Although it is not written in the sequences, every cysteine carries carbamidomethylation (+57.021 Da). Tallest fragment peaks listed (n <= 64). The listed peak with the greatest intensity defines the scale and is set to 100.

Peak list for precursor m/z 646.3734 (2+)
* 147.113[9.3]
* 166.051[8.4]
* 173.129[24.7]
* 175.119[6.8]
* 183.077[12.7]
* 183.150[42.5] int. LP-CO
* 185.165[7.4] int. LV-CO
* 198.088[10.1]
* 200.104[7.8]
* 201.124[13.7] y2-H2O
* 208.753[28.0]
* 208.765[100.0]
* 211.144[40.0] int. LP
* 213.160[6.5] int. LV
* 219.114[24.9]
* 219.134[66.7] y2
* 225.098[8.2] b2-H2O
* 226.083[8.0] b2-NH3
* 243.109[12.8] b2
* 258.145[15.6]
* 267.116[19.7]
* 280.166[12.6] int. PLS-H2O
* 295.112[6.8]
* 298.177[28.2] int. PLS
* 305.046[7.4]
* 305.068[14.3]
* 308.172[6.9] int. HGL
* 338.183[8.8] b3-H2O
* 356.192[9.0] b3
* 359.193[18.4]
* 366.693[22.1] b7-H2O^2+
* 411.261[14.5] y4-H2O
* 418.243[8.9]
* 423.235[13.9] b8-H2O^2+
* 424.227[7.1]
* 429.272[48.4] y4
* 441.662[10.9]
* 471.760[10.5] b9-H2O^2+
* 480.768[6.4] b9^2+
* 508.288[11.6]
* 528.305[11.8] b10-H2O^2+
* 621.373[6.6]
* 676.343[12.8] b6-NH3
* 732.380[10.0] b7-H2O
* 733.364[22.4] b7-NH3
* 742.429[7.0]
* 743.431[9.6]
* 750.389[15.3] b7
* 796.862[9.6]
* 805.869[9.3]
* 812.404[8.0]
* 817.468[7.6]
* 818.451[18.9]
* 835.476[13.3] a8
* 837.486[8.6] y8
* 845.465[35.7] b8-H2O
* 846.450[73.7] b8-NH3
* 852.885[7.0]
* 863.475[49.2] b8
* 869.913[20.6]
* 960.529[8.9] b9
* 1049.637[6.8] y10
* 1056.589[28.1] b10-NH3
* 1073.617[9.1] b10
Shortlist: {"QNLVTHGLPLSL": "99%"}
PTMs: none; Mass error: +2.1 ppm; Bonds covered: 7 of 11; From protein: Pro-MCH (Pmch, P56942); Residues: 89-100; Observed mass: 1290.732 Da

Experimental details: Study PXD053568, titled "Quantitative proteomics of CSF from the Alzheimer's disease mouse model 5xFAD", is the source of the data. Taxonomy: Mus musculus. Digestion protease: trypsin. Spectra were recorded on Q Exactive HF using HCD fragmentation.